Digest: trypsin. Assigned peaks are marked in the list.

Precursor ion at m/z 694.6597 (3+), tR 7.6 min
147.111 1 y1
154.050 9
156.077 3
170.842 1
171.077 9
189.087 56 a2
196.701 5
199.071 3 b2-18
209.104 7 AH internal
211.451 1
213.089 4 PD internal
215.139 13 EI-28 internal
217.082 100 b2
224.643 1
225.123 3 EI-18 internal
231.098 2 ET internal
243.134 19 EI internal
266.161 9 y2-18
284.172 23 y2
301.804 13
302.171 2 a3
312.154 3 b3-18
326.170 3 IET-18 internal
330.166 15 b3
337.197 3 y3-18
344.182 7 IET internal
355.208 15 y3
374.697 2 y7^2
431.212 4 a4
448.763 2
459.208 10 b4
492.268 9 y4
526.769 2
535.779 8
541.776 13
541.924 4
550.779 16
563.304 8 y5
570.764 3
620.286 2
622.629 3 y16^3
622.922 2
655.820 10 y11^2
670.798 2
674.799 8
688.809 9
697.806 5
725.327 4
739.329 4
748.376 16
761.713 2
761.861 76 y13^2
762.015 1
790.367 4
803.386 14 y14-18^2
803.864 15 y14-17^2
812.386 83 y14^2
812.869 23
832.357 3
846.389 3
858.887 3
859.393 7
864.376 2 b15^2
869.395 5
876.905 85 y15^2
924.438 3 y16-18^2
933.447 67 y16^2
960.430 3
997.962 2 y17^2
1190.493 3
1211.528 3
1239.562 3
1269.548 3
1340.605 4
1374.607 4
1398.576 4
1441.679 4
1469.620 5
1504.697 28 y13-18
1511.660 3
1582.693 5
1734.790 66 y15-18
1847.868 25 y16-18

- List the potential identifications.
    SEIETPDRYNEGQAHAHK (0.99)